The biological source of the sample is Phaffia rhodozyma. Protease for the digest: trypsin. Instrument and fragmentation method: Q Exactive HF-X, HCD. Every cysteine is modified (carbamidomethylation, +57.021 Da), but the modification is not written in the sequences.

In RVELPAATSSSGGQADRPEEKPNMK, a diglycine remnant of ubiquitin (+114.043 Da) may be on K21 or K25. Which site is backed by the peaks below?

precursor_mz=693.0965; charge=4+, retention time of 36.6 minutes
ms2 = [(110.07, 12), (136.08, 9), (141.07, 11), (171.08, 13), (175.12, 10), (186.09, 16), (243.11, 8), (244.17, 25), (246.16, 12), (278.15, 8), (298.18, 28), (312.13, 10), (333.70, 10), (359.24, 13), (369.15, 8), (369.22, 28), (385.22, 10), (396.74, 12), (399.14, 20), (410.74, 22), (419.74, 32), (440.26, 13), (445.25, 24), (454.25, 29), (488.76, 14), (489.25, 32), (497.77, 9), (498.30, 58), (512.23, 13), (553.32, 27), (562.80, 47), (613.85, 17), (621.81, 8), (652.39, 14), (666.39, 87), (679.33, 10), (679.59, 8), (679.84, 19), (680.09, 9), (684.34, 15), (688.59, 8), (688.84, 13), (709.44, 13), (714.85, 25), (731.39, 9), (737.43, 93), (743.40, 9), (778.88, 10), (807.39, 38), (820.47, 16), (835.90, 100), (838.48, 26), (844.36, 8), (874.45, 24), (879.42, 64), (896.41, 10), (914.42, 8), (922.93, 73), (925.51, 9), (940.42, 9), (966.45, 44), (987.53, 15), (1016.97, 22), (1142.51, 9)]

On the basis of y2 at 278.15 and y4 at 489.25, the site that fits is K21, not K25. K21 is the modified position, so the peptide reads RVELPAATSSSGGQADRPEEK[GG]PNMK.

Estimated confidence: highly likely, 90%
Other contenders: RVELPAATSSSGGQADRPEEKPNMK[GG] - less likely, 5%
Fragment matches for the leading candidate:
278.15	y2
489.25	y4
731.39	y5
621.81	y9++
679.33	y10++
714.85	y11++
778.88	y12++
807.39	y13++
835.90	y14++
879.42	y15++
922.93	y16++
966.45	y17++
1016.97	y18++
385.22	b3
498.30	b4
298.18	b5++
666.39	b6
333.70	b6++
737.43	b7
369.22	b7++
838.48	b8
419.74	b8++
925.51	b9
914.42	y16-NH3++
820.47	b8-H2O
410.74	b8-H2O++
454.25	b9-H2O++
497.77	b10-H2O++
709.44	a7
688.59	p-H2O++++
688.84	p-NH3++++
186.09	internal-GQ
243.11	internal-GGQ